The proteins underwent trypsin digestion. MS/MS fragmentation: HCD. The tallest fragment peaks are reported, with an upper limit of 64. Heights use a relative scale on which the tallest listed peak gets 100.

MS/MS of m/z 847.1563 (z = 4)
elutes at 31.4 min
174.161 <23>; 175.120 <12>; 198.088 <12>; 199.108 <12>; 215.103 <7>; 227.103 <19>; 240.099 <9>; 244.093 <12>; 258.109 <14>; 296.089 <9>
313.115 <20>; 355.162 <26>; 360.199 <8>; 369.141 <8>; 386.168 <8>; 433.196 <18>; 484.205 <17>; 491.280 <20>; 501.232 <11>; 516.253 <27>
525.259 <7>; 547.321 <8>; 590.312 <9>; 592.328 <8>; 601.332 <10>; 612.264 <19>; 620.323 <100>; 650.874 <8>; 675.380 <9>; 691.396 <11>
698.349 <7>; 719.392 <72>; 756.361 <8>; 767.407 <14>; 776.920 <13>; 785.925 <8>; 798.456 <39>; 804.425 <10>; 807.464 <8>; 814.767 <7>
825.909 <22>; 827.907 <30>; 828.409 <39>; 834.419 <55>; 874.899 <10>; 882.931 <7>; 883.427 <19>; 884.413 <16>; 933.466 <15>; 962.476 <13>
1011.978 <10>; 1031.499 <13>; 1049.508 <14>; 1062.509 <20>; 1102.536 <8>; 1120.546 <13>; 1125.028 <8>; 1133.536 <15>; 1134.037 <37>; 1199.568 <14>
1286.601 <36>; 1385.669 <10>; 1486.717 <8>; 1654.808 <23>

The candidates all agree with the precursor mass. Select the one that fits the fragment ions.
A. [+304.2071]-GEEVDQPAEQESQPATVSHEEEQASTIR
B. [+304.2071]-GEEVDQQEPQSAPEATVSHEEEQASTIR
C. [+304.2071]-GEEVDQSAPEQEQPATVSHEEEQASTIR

C fits best.

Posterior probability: 99%
What each peak is: 175.120 y(1) | 547.321 y(5) | 675.380 y(6) | 804.425 y(7) | 933.466 y(8) | 1062.509 y(9) | 1199.568 y(10) | 1286.601 y(11) | 1385.669 y(12) | 1486.717 y(13) | 1654.808 y(15) | 827.907 y(15)²⁺ | 1133.536 y(20)²⁺ | 491.280 b(2) | 620.323 b(3) | 719.392 b(4) | 834.419 b(5) | 962.476 b(6) | 1049.508 b(7) | 1120.546 b(8) | 882.931 y(16)-H2O²⁺ | 883.427 y(16)-NH3²⁺ | 1011.978 y(18)-NH3²⁺ | 1125.028 y(20)-NH3²⁺ | 1031.499 b(7)-H2O | 1102.536 b(8)-H2O | 592.328 a(3) | 691.396 a(4) | 199.108 int(PE-CO) | 215.103 int(VD) | 227.103 int(PE) | 240.099 int(EQ-H2O) | 244.093 int(DQ) | 258.109 int(EQ) | 355.162 int(PEQ) | 386.168 int(QEQ) | 484.205 int(PEQE) | 612.264 int(PEQEQ) | 828.409 y(15)²⁺ M+1 | 1134.037 y(20)²⁺ M+1